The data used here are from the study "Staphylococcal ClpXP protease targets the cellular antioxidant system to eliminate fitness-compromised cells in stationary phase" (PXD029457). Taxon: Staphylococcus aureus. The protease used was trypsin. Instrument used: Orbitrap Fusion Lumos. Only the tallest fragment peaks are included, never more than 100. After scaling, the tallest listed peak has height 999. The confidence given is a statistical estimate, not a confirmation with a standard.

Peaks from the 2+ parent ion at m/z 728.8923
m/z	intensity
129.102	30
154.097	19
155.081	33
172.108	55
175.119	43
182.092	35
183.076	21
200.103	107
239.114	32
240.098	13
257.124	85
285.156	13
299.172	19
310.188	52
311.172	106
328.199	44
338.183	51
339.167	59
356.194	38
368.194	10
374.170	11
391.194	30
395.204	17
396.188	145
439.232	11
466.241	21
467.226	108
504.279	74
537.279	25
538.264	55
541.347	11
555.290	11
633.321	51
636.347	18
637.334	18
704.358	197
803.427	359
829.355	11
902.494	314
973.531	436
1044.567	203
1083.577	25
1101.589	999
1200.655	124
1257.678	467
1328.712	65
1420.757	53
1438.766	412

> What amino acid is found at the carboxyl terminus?
Arginine, R.

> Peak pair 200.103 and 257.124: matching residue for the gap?
A residue mass of 57.021, that of glycine (G), matches the observed gap of 57.021.

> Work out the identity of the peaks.
y1 +R at 175.12, y3 +SE at 391.19, y4 +L at 504.28, y5 +E at 633.32, y6 +A at 704.36, y7 +V at 803.43, y8 +V at 902.49, y9 +A at 973.53, y10 +A at 1044.57, y11 +G at 1101.59, y12 +V at 1200.66, y13 +G at 1257.68, y14 +A at 1328.71, b2 +QA at 200.10, b3 +G at 257.12, b4 +V at 356.19, b7 +GAA at 555.29, y3-17 at 374.17, y11-18 at 1083.58, b2-18 at 182.09, b2-17 at 183.08, b3-18 at 239.11, b3-17 at 240.10, b4-18 at 338.18, b4-17 at 339.17, b5-18 at 395.20, b5-17 at 396.19, b6-18 at 466.24, b6-17 at 467.23, b7-18 at 537.28, b7-17 at 538.26, b8-18 at 636.35, b8-17 at 637.33, a2 at 172.11, a4 at 328.20, AGVG internal at 285.16, VGAA internal at 299.17

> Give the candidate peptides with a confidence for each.
QAGVGAAVVAELSER (prob. 0.99)